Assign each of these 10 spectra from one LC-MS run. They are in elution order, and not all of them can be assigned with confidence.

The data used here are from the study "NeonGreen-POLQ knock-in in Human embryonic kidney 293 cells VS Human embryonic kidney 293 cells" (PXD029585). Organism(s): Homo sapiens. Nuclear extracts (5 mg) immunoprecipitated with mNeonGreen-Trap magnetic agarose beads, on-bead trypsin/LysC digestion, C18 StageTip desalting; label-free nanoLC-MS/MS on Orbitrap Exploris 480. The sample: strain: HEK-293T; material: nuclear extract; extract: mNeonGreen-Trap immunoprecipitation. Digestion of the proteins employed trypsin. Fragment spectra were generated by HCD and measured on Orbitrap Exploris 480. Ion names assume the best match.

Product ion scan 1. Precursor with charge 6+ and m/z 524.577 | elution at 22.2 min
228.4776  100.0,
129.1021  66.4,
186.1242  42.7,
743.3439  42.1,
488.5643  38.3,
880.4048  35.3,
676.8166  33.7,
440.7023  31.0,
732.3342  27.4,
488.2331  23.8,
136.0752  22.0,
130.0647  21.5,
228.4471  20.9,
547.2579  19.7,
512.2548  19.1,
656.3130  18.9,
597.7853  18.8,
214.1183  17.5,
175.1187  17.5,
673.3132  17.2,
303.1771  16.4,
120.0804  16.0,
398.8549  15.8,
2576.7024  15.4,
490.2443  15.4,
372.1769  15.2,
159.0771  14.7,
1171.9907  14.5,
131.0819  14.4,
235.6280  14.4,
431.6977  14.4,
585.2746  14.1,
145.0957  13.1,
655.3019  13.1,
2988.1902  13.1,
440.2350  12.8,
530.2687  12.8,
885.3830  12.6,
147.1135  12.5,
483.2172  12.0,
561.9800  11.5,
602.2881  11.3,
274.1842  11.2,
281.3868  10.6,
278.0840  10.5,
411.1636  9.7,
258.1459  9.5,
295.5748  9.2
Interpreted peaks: a(2) = 186.1242, y(7) = 743.3439, y(8) = 880.4048, y(13)²⁺ = 676.8166, y(8)²⁺ = 440.7023, y(14)-NH3²⁺ = 732.3342, y(10)²⁺ = 547.2579, y(6) = 656.3130, y(11)²⁺ = 597.7853, b(2) = 214.1183, y(1) = 175.1187, b(6) = 673.3132, y(3) = 303.1771, y(11)³⁺ = 398.8549, y(9)²⁺ = 490.2443, y(7)²⁺ = 372.1769, internal GT = 159.0771, internal GT-CO = 131.0819, y(8)-H2O²⁺ = 431.6977, b(6)-H2O = 655.3019, y(4) = 440.2350, internal KE = 258.1459
Leading candidate: NVKEDSTADDSKDSVAQGTTNVHSSEHAGR
Conf.: fairly confident
Measured neutral mass: 3141.418 Da

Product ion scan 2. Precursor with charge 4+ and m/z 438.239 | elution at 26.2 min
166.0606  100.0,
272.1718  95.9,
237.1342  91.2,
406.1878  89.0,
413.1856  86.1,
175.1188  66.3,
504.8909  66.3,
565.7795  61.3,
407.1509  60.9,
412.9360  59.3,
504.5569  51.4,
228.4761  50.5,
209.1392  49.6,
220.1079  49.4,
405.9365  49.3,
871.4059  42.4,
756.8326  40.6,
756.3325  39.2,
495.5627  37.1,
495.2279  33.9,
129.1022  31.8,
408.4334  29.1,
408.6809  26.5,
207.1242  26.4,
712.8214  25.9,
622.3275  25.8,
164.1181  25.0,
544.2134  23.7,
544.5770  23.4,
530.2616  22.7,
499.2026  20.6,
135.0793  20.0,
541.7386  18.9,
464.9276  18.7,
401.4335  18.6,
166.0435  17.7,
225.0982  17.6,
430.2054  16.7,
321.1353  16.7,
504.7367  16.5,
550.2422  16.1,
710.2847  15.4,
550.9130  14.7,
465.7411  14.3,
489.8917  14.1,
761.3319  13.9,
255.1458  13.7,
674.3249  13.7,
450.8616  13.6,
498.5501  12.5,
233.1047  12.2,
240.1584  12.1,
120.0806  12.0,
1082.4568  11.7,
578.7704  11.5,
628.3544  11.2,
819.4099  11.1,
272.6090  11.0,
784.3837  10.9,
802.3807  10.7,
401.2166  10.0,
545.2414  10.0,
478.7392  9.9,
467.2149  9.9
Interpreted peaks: y(1) = 175.1188, y(10)²⁺ = 565.7795, y(11)²⁺ = 622.3275, y(9)²⁺ = 530.2616, y(8)²⁺ = 465.7411, y(7)²⁺ = 401.2166
Leading candidate: KAHGLLAEENRGLGER
Conf.: fairly confident
Measured neutral mass: 1748.927 Da

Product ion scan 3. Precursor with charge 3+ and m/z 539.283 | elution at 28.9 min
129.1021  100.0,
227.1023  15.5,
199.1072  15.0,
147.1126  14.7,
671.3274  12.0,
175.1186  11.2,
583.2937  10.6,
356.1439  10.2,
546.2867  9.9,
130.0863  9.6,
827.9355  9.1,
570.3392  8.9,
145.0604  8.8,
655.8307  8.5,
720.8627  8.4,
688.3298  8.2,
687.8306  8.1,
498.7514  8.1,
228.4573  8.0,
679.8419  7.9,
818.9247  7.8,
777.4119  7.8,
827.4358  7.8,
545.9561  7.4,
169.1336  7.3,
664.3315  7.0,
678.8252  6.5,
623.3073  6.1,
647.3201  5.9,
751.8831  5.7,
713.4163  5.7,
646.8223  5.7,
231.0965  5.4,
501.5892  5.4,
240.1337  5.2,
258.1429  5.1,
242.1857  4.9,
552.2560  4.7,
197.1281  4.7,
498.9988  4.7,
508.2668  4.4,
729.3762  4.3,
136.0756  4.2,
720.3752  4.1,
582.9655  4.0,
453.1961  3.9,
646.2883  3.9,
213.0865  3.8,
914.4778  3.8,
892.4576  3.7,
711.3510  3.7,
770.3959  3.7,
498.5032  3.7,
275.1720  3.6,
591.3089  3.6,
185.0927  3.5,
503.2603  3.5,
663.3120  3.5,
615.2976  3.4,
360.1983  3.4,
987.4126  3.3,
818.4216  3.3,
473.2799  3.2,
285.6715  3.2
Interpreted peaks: y(1)-H2O = 129.1021, y(1) = 147.1126, b(11)²⁺ = 671.3274, y(1)-NH3 = 130.0863, y(11)-CH4SO²⁺ = 655.8307, y(11)²⁺+i = 688.3298, y(11)²⁺ = 687.8306, y(6) = 777.4119, y(5) = 664.3315, y(11)-H2O²⁺ = 678.8252, y(10)²⁺ = 623.3073, y(12)²⁺ = 751.8831, y(6)-CH4SO = 713.4163, y(12)³⁺ = 501.5892, y(2)-NH3 = 258.1429, b(2) = 242.1857, y(8)²⁺ = 508.2668, y(7) = 914.4778, y(2) = 275.1720, y(10)-CH4SO²⁺ = 591.3089
Leading candidate: LKETETHLEM[+15.9949]LQK
Conf.: confident
Measured neutral mass: 1614.827 Da

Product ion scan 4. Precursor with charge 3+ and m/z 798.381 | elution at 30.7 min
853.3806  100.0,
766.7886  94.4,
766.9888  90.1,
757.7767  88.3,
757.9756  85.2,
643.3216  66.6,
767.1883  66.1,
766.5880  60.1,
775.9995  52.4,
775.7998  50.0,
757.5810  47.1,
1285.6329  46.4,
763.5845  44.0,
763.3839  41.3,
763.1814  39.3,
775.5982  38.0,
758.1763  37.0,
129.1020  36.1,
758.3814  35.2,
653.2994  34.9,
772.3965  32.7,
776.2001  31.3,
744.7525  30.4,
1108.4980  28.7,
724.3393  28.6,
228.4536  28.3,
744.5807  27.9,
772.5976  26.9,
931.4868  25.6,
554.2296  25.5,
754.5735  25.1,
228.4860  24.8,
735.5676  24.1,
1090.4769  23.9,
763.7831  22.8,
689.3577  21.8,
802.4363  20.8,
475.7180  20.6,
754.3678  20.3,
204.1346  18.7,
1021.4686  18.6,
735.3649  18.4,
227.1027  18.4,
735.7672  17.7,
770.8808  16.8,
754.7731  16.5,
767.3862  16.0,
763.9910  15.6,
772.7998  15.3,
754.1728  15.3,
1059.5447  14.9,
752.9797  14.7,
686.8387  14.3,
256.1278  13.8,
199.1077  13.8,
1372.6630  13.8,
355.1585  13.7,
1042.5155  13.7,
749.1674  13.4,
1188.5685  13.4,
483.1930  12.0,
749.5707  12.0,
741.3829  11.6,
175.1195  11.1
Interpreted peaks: b(10) = 853.3806, y(11)²⁺ = 643.3216, y(11) = 1285.6329, y(1)-H2O = 129.1020, b(8) = 653.2994, b(13) = 1108.4980, b(9) = 724.3393, y(8) = 931.4868, b(7) = 554.2296, b(13)-H2O = 1090.4769, y(6) = 689.3577, y(7) = 802.4363, b(11)²⁺ = 475.7180, y(2) = 204.1346, b(12) = 1021.4686, y(14)²⁺ = 770.8808, y(9) = 1059.5447, y(12)²⁺ = 686.8387, internal PAS = 256.1278, y(12) = 1372.6630, internal PEQ = 355.1585, y(9)-NH3 = 1042.5155, y(10) = 1188.5685, b(6) = 483.1930
Leading candidate: SGGSGHAVAEPASPEQELDQNKGK
Conf.: confident
Measured neutral mass: 2392.121 Da

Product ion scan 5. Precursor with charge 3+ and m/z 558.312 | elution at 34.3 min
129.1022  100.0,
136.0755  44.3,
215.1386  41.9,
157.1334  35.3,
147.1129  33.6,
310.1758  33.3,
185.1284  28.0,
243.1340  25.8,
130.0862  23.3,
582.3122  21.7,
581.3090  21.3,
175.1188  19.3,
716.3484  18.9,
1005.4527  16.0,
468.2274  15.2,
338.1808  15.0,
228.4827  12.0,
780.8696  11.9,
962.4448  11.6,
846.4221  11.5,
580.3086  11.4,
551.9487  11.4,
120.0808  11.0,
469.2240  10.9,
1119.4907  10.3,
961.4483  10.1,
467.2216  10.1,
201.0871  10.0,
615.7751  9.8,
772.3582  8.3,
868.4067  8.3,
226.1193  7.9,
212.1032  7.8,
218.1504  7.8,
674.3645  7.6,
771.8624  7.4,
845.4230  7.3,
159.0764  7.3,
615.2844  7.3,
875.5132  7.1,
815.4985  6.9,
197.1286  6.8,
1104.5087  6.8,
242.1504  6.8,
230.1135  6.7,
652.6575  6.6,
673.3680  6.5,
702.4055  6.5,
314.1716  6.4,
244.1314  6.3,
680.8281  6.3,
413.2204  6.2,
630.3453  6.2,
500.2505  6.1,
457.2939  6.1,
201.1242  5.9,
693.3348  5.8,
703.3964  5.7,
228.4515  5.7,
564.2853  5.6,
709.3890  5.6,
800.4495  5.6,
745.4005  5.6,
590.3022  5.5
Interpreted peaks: y(1)-H2O = 129.1022, a(2) = 157.1334, y(1) = 147.1129, b(2) = 185.1284, y(1)-NH3 = 130.0862, y(2) = 218.1504, y(7) = 815.4985, y(6) = 702.4055, y(11)²⁺ = 630.3453, y(2)-NH3 = 201.1242, y(13)²⁺ = 709.3890
Leading candidate: LAASASTQQLQEVKAK
Conf.: fairly confident
Measured neutral mass: 1671.914 Da

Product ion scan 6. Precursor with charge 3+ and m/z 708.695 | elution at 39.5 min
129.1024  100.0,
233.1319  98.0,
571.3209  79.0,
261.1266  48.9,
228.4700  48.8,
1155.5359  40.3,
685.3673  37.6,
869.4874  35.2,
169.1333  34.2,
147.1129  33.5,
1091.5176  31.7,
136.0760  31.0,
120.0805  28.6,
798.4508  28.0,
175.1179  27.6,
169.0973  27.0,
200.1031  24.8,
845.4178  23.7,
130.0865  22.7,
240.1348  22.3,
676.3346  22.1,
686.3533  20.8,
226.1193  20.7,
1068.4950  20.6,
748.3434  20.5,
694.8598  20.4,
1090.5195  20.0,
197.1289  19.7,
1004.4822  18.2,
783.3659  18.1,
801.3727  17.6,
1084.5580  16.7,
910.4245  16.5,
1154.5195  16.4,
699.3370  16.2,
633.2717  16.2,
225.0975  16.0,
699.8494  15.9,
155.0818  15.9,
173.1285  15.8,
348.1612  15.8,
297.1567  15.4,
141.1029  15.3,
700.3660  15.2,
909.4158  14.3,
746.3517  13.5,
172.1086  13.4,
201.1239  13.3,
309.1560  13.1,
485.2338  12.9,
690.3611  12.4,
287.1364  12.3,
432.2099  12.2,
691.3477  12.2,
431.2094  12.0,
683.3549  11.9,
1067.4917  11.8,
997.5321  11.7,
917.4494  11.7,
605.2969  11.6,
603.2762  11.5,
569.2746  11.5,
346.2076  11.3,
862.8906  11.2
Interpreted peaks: y(1)-H2O = 129.1024, y(5) = 571.3209, y(6) = 685.3673, y(8) = 869.4874, y(1) = 147.1129, y(7) = 798.4508, b(2) = 200.1031, y(1)-NH3 = 130.0865, internal PAA = 240.1348, b(9)-H2O = 783.3659, b(9) = 801.3727, y(10) = 1084.5580, internal PQA = 297.1567, a(2) = 172.1086, internal ASQ = 287.1364, y(9) = 997.5321, b(7) = 603.2762, y(3) = 346.2076
Leading candidate: QAASTSGPTPAASQALNPQAQK
Conf.: confident
Measured neutral mass: 2123.063 Da
Likely interfering peptide: M[+15.9949]LSSAYISDHM[+15.9949]K, 2+, precursor 707.82. Ions: b(2) = 261.1266, b(3) = 348.1612, y(3) = 431.2094, y(6) = 746.3517, y(7) = 909.4158, y(10) = 1154.5195

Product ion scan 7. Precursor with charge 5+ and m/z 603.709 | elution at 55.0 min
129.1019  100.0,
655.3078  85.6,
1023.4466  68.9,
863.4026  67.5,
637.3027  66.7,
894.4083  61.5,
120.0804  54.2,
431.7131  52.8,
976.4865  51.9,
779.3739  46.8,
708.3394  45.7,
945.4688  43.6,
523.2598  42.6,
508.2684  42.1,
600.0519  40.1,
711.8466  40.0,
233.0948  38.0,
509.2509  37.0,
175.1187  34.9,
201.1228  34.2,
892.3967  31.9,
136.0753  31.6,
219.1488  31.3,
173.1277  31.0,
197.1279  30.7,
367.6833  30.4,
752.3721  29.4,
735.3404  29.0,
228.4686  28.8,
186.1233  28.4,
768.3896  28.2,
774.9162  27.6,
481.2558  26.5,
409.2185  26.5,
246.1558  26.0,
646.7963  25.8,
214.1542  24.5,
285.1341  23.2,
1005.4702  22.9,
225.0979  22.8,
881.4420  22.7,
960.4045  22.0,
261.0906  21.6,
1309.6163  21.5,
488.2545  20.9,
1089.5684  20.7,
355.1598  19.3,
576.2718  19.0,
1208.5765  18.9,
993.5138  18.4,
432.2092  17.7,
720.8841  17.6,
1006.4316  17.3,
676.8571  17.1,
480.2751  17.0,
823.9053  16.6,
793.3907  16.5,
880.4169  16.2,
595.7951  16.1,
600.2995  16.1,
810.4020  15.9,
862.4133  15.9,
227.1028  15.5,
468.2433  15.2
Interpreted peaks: y(1)-H2O = 129.1019, immonium F = 120.0804, y(26)³⁺ = 976.4865, b(15)-NH3²⁺ = 779.3739, y(2)-NH3 = 201.1228, immonium Y = 136.0753, b(2) = 225.0979, y(12)²⁺ = 720.8841, precursor-NH3⁵⁺ = 600.2995
Leading candidate: SHGFAAEFKLVDQSGPPHEPKFVYQAK
Conf.: tentative
Measured neutral mass: 3013.509 Da
Likely interfering peptide: QLFHPEQLITGKEDAANNYAR, 4+, precursor 604.56. Ions: y(1) = 175.1187, y(2) = 246.1558, y(3) = 409.2185, y(4) = 523.2598, y(5) = 637.3027, y(6) = 708.3394, b(6) = 752.3721, y(8) = 894.4083, b(8) = 993.5138, y(9) = 1023.4466, y(12) = 1309.6163

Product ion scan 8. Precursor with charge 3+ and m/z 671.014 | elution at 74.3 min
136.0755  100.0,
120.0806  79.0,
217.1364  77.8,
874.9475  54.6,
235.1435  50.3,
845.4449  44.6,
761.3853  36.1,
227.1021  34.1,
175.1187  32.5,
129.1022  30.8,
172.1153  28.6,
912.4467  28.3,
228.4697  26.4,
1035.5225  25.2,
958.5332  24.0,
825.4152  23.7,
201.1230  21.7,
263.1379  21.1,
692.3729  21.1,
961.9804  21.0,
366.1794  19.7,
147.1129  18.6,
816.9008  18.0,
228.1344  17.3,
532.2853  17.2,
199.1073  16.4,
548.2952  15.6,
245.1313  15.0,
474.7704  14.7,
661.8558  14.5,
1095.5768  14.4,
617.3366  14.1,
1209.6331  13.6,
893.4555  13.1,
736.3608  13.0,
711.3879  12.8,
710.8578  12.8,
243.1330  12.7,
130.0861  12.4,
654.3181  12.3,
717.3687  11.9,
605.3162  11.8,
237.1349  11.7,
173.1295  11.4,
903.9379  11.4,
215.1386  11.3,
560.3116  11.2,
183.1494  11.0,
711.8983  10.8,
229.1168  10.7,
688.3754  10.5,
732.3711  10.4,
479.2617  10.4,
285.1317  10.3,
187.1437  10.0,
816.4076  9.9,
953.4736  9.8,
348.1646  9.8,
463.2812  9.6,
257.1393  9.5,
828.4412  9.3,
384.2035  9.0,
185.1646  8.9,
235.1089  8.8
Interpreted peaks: immonium Y = 136.0755, immonium F = 120.0806, y(14)²⁺ = 874.9475, a(2) = 235.1435, y(12)²⁺ = 761.3853, y(1) = 175.1187, y(13)²⁺ = 825.4152, b(2) = 263.1379, y(13)-NH3²⁺ = 816.9008, y(8)²⁺ = 532.2853, y(7)²⁺ = 474.7704, y(11)²⁺ = 710.8578, y(10)²⁺ = 654.3181, b(7)-NH3 = 816.4076
Leading candidate: YVVQTLEDDFQQTLRR
Conf.: confident
Measured neutral mass: 2010.020 Da

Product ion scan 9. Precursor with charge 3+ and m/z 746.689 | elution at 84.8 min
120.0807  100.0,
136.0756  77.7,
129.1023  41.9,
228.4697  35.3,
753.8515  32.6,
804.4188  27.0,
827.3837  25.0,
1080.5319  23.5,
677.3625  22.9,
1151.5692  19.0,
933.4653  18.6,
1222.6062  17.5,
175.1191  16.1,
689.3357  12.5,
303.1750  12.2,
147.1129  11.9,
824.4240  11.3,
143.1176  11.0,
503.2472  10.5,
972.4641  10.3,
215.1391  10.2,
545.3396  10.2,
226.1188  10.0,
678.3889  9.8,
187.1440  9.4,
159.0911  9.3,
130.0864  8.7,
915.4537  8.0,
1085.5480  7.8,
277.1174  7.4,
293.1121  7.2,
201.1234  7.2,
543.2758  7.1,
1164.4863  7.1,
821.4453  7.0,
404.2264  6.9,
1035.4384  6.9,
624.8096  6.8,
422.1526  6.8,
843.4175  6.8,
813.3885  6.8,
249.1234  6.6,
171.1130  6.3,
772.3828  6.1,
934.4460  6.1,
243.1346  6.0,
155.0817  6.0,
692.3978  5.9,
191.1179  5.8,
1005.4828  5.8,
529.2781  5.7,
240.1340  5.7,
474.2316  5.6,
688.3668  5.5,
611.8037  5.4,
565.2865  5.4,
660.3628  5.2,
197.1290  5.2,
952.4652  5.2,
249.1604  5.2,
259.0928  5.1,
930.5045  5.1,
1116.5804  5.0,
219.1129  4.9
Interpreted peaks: immonium F = 120.0807, immonium Y = 136.0756, y(1)-H2O = 129.1023, y(7) = 677.3625, y(1) = 147.1129, y(8) = 824.4240, a(2) = 143.1176, y(1)-NH3 = 130.0864, b(2) = 171.1130, internal PGYGV = 474.2316
Leading candidate: LGEQGGDFGYGGYLFPGYGVGK
Conf.: tentative
Measured neutral mass: 2237.045 Da

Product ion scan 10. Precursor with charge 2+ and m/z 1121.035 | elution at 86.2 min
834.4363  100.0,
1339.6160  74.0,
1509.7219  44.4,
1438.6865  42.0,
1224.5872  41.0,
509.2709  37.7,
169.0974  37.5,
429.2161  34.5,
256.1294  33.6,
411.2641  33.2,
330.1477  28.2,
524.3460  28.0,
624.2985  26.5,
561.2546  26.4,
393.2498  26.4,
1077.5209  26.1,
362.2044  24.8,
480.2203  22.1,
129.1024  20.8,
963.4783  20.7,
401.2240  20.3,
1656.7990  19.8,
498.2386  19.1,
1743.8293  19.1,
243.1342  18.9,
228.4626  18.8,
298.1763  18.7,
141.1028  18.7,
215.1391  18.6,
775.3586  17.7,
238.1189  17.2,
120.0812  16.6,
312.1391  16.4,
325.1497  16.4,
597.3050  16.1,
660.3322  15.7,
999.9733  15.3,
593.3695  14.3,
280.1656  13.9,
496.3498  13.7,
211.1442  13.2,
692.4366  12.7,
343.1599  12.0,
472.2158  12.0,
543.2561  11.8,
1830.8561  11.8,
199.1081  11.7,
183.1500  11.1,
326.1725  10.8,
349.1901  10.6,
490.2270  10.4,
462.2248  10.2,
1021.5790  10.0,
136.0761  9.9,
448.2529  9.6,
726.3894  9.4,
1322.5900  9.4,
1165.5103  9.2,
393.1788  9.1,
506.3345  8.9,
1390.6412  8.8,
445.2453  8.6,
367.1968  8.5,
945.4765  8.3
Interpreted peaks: y(7) = 834.4363, y(11) = 1339.6160, y(13) = 1509.7219, y(12) = 1438.6865, y(10) = 1224.5872, y(4) = 509.2709, internal PA = 169.0974, internal PAS = 256.1294, y(5) = 624.2985, y(9) = 1077.5209, y(3) = 362.2044, y(1)-H2O = 129.1024, y(8) = 963.4783, y(14) = 1656.7990, y(15) = 1743.8293, b(2) = 243.1342, internal PA-CO = 141.1028, a(2) = 215.1391, internal PAS-H2O = 238.1189, immonium F = 120.0812, y(18)²⁺ = 999.9733, internal PL = 211.1442, internal PASS = 343.1599, y(16) = 1830.8561, internal PL-CO = 183.1500, internal PLD = 326.1725, internal PASSF = 490.2270, y(11)-NH3 = 1322.5900, internal ASSF = 393.1788, y(8)-H2O = 945.4765
Leading candidate: LEPASSFAVDFNEPLDFSQK
Conf.: confident
Measured neutral mass: 2240.055 Da